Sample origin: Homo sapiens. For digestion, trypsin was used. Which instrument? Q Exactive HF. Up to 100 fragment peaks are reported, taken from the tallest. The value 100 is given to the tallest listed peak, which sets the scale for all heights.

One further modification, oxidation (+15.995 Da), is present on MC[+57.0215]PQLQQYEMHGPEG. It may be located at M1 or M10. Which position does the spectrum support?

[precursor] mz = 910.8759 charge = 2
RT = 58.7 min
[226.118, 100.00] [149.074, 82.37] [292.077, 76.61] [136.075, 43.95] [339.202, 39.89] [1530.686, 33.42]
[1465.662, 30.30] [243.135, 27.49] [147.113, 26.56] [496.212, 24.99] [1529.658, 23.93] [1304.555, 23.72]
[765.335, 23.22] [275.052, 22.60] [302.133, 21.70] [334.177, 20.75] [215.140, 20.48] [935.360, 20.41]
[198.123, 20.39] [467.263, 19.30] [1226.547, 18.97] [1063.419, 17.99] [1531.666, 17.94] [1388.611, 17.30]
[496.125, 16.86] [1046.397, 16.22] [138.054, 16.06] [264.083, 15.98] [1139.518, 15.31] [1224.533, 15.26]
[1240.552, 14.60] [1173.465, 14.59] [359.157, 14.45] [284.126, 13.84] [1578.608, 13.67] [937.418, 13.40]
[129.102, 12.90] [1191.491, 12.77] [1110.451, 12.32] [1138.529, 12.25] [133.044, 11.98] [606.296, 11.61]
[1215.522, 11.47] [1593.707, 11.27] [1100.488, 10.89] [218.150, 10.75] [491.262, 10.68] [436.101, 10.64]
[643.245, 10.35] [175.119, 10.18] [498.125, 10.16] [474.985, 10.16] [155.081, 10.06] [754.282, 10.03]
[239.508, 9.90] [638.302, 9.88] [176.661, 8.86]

The evidence from b2 at 292.077, y11 at 1304.555 and y13 at 1529.658 fits M10 and not M1. The modification is on M10: MC[+57.0215]PQLQQYEM[+15.9949]HGPEG.

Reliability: 99%
Explained peaks:
immonium C(cam): 133.044
immonium Y: 136.075
a2: 264.083
y3-H2O: 284.126
b2: 292.077
y3: 302.133
internal PQL: 339.202
y4: 359.157
internal PQLQ: 467.263
y5: 496.212
y6: 643.245
y7-H2O: 754.282
y13 2+: 765.335
y8: 935.360
y9-NH3: 1046.397
y9: 1063.419
y10-H2O: 1173.465
y10: 1191.491
y11-CH4SO: 1240.552
y11: 1304.555
y13-CH4SO: 1465.662
y13: 1529.658